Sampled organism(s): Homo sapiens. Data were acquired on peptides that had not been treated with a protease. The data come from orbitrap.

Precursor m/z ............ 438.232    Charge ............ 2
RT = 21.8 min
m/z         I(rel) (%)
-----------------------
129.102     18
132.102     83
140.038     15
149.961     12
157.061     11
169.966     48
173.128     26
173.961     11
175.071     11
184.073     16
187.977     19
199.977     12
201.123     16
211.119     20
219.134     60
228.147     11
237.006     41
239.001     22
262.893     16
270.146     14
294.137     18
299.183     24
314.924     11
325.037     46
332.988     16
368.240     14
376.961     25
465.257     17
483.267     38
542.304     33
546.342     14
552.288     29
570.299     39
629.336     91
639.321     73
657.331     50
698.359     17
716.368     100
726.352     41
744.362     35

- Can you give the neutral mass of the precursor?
  By the relation M = (m/z − 1.00728) × 2, M is 874.449 Da.

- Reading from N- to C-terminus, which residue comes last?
  The residue is leucine or isoleucine (L/I).

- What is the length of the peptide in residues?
  Length: 9 residues.

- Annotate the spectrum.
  {"a8": 716.368, "a7": 629.336, "y1": 132.102, "b7-H2O": 639.321, "y2": 219.134, "b7": 657.331, "b8-H2O": 726.352, "b6": 570.299, "b5": 483.267, "b8": 744.362, "a6": 542.304, "b6-H2O": 552.288, "b3": 299.183, "b2-NH3": 211.119, "b5-H2O": 465.257, "y2-H2O": 201.123, "b2": 228.147, "SS internal": 175.071, "SS-H2O internal": 157.061}

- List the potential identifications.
  1. ARAPSSSSL, very high

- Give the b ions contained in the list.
  b2, b3, b5, b6, b7 and b8.

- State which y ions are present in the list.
  y1 and y2.

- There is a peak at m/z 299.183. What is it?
  The peak at m/z 299.183 is b3: the first 3 residues (ARA), charge 1+.

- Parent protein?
  DnaJ homolog subfamily C member 21 (DNAJC21, Q5F1R6), residues 507 to 515.